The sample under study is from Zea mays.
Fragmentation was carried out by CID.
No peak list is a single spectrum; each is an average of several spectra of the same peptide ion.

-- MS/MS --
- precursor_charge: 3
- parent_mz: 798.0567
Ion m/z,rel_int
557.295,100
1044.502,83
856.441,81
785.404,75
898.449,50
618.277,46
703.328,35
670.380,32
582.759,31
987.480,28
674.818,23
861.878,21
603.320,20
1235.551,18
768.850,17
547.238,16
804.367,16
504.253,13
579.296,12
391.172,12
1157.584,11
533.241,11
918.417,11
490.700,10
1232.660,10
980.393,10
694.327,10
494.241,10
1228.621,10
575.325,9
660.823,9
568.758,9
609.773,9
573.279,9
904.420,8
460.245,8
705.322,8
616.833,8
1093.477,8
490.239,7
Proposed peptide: VDKETMEM(+15.99)LAALGMADLPGVER (prob. 0.55); or VDKETM(+15.99)EMLAALGMADLPGVER (prob. 0.45)
Localization is not certain.
Fragment ions for the leading candidate: 460.25 -> y4 | 490.70 -> b8 2+ | 494.24 -> y9 2+ | 547.24 -> b9 2+ | 557.30 -> y5 | 573.28 -> b5 | 579.30 -> y11 2+ | 582.76 -> b10 2+ | 618.28 -> b11 2+ | 670.38 -> y6 | 674.82 -> b12 2+ | 694.33 -> b13-H2O 2+ | 703.33 -> b13 2+ | 768.85 -> b14 2+ | 785.40 -> y7 | 804.37 -> b15 2+ | 856.44 -> y8 | 861.88 -> b16 2+ | 918.42 -> b17 2+ | 980.39 -> b8 | 987.48 -> y9 | 1044.50 -> y10 | 1093.48 -> b9 | 1157.58 -> y11 | 1228.62 -> y12 | 1235.55 -> b11